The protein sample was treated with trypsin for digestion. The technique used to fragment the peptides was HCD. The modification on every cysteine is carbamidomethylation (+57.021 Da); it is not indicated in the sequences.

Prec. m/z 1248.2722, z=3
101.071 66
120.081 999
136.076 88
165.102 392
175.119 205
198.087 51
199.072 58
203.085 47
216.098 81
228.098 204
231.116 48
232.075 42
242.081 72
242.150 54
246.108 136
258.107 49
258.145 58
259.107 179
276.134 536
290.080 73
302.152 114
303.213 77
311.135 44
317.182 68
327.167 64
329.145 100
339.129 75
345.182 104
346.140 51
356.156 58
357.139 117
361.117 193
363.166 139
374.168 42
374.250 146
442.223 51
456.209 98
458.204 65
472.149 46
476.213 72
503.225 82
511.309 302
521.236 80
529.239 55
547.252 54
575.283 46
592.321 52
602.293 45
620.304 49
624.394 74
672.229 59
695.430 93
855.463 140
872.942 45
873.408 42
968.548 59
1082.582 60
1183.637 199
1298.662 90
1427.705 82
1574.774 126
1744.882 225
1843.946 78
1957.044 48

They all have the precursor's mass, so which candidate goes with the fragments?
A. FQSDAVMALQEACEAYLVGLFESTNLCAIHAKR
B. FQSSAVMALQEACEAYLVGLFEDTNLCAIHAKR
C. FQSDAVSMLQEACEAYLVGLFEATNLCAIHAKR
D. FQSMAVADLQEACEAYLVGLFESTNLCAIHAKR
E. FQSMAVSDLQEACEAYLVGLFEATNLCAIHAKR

The answer is B, FQSSAVMALQEACEAYLVGLFEDTNLCAIHAKR.

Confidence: 99%
Peak labels:
  120.081 imm. F
  276.134 b2
  511.309 y4
  1744.882 y15
  175.119 y1
  228.098 int. SSA-H2O
  1183.637 y10
  361.117 int. EAC
  259.107 b2-NH3
  374.250 y3
  855.463 y7
  363.166 b3
  246.108 int. SSA
  1574.774 y13
  302.152 int. AVM
  329.145 int. QEA
  695.430 y6
  1298.662 y11
  136.076 imm. Y
  503.225 b5-H2O
  1427.705 y12
  216.098 int. QS
  521.236 b5
  1843.946 y16
  303.213 y2
  624.394 y5
  290.080 int. CE
  101.071 imm. Q
  1082.582 y9
  968.548 y8
  258.145 int. SAV
  242.150 int. LQ
  592.321 y10(2+)
  346.140 b3-NH3
  198.087 int. QS-H2O
  258.107 int. QE
  620.304 b6
  1957.044 y17
  231.116 int. VM
  203.085 int. MA
  602.293 b6-H2O
  872.942 y15(2+)
  311.135 int. QEA-H2O
  232.075 int. AC
  374.168 int. QSSA